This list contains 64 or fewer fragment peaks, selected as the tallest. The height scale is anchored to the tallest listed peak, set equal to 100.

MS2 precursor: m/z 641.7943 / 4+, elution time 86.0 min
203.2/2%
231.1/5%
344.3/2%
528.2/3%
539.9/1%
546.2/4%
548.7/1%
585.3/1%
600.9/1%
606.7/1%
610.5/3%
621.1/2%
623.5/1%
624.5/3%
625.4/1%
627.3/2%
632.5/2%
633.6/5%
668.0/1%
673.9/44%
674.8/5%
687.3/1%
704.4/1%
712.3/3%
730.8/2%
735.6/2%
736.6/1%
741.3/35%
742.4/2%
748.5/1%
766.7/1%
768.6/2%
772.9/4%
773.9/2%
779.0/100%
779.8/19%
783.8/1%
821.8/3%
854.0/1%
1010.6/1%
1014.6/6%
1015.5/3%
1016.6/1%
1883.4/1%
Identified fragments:
y_10²⁺: 610.5
y_20³⁺: 779.0
y_21³⁺ +E: 821.8
b_2 +TE: 231.1
b_5 +ISD: 546.2
b_5-H2O: 528.2
a_2: 203.2
y_12²⁺ or y_19³⁺: 741.3
Potential peptides:
  TEISDPSEHSFDHEGQFYTIPK (very high, 99%)
Calculated mass: 2563.1503 Da
Matched intensity: 54%
Cleavages seen: 4 of 21
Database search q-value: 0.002
Order not shown by the fragments: I3-D5, P6-D12, H13-K22

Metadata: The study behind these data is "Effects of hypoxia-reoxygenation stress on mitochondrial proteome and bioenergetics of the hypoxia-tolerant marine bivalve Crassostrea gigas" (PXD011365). Organism: Magallana gigas. Sample details: material: gill mitochondria; extract: phosphoprotein-enriched mitochondrial proteins. The digest was prepared with trypsin. The spectra were recorded with CID fragmentation. Fragment masses are of low resolution, good to about 0.5 m/z.